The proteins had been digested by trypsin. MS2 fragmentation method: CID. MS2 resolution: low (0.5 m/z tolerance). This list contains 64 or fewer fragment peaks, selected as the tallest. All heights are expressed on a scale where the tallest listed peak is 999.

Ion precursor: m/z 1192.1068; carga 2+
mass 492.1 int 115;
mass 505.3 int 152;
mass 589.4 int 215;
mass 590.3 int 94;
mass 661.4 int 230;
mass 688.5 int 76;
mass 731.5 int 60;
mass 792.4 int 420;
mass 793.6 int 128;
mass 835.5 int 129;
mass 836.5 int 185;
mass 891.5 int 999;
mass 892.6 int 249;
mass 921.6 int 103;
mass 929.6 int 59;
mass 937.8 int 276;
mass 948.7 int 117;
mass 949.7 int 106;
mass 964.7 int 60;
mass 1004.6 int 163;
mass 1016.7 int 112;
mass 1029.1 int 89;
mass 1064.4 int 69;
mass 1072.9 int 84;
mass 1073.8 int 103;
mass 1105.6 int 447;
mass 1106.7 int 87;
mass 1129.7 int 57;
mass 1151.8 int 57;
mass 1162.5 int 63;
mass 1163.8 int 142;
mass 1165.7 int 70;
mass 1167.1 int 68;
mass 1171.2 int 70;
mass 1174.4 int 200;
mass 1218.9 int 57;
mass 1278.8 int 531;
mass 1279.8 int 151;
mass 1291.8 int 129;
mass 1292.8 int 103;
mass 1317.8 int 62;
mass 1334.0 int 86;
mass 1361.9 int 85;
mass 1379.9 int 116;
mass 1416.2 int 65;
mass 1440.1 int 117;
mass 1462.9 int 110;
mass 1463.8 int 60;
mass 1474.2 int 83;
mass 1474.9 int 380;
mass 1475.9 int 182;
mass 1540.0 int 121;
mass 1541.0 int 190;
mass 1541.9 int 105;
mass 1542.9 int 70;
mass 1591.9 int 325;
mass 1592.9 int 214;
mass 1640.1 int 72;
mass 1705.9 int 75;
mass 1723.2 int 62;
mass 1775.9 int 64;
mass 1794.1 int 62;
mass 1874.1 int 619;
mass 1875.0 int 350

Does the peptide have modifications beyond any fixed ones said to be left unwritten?
Yes, the peptide is modified: an acetaldehyde adduct on the N-terminus.

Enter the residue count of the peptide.
22 amino acid residues.

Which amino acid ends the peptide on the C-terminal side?
K (lysine).

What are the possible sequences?
[+26.0157]-VIISAPANEEDITIVMGVNEDK (confidence 85%)

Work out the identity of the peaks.
505.3 (y4), 661.4 (y6), 792.4 (y7), 891.5 (y8), 1004.6 (y9), 1105.6 (y10), 1218.9 (y11), 1462.9 (y13), 1591.9 (y14), 1874.1 (y17), 937.8 (y17^2), 1016.7 (y19^2), 1129.7 (y21^2), 921.6 (b9), 1165.7 (b11), 1278.8 (b12), 1379.9 (b13), 589.4 (b6-H2O), 1474.9 (b14-H2O), 590.3 (b6-H2O isotope), 793.6 (y7 isotope), 892.6 (y8 isotope), 1106.7 (y10 isotope), 1279.8 (b12 isotope), 1463.8 (y13 isotope), 1475.9 (b14-H2O isotope), 1592.9 (y14 isotope), 1875.0 (y17 isotope)